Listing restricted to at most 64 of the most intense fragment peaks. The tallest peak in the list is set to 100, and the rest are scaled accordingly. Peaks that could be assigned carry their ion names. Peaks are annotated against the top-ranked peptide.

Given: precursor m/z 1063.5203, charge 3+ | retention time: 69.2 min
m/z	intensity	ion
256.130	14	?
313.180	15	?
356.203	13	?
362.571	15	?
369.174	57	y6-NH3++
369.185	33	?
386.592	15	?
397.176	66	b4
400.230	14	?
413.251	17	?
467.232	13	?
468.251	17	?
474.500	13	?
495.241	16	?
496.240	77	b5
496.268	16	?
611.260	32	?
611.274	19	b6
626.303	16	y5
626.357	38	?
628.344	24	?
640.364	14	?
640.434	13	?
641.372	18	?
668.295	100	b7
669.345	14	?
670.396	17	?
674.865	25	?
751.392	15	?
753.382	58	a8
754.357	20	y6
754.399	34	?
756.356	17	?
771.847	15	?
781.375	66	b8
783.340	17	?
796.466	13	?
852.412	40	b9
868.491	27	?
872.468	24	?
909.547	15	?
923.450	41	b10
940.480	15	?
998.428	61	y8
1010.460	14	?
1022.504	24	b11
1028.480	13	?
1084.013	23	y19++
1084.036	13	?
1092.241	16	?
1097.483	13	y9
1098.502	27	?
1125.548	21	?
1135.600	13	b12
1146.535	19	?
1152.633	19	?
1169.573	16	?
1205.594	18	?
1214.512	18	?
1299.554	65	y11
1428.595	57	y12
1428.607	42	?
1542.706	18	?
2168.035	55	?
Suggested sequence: (pyro)-QGDLVDGIAAVIGNEIVLESDVDEQMNYAK
Estimated probability: 0.99
Molecular formula: C137H218N34O51S; Monoisotopic mass: 3187.5231 Da; Precursor error: +5.0 ppm; Bonds covered: 15 of 29; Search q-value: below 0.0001; Order taken from the database: Q1-L4, G13-L18, S20-D21, D23-E24, M26-K30

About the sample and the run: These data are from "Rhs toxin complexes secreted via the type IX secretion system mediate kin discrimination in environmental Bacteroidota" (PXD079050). Taxonomy: Chryseobacterium nematophagum. Conditions of this sample: material: culture supernatant (secreted proteins); time: overnight culture; extract: TCA precipitation. Enzymatic digestion was performed using trypsin. Spectra were acquired on timsTOF HT.